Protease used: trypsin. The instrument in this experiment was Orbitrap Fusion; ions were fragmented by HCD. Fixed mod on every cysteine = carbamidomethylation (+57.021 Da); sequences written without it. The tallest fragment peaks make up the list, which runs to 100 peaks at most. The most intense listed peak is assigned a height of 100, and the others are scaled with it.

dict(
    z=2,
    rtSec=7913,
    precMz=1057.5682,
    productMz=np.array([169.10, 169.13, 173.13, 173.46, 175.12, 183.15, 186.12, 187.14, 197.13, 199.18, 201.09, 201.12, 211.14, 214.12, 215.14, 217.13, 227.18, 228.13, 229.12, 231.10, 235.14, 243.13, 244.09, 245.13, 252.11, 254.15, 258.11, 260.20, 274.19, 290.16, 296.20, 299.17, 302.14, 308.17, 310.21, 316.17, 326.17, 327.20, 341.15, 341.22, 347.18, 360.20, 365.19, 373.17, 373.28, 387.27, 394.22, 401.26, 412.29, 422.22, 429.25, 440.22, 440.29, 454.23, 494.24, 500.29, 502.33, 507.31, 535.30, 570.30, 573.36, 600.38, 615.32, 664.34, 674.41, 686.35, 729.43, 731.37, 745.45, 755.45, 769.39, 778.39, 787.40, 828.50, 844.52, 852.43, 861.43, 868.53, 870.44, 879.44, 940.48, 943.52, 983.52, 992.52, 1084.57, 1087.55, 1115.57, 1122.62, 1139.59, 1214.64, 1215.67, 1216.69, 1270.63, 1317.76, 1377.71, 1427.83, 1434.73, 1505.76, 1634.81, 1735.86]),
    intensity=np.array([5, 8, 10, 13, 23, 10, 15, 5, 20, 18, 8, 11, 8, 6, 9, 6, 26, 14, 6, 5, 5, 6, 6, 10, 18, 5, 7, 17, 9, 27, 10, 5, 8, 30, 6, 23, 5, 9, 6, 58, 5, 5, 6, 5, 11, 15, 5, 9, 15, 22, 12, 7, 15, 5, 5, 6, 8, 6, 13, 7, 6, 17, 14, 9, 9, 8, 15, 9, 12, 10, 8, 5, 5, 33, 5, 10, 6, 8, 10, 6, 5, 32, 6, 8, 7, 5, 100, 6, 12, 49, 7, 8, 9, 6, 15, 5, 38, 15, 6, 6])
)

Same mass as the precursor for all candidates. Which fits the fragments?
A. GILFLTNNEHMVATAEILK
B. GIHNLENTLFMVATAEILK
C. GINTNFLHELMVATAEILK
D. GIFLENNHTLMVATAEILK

Answer: B

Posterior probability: 0.99
Assignments: 260.20 y2; 373.28 y3; 502.33 y4; 573.36 y5; 674.41 y6; 745.45 y7; 844.52 y8; 1122.62 y10; 308.17 b3; 422.22 b4; 535.30 b5; 664.34 b6; 778.39 b7; 879.44 b8; 992.52 b9; 1139.59 b10; 570.30 b10++; 1270.63 b11; 290.16 b3-H2O; 861.43 b8-H2O; 394.22 a4; 507.31 a5